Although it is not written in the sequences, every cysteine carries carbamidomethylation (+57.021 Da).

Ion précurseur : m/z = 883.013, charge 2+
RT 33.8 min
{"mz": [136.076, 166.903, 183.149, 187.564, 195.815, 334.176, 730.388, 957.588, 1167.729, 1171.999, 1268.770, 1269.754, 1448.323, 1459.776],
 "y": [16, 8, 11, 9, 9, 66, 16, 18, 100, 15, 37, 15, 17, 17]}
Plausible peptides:
- YGIYTPIASELALLLK - probable, 90%
Elemental formula: C85H137N17O23; Theoretical neutral mass: 1764.0073 Da; Explained intensity: 67%; Backbone bonds with an ion: 4 of 15; Protein: Glycerol-3-phosphate dehydrogenase [NAD(P)+] (gpsA, O25614); Organism: Helicobacter pylori; Measured neutral mass: 1764.011 Da; Order not fixed by the main ion series: Y1-I3, P6-I7, A8-K16
Assigned peaks: 957.588: y9, 1167.729: y11, 1268.770: y12, 334.176: b3, 136.076: Y immonium

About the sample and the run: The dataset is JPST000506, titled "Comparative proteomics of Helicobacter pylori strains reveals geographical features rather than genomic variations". Proteolysis: trypsin.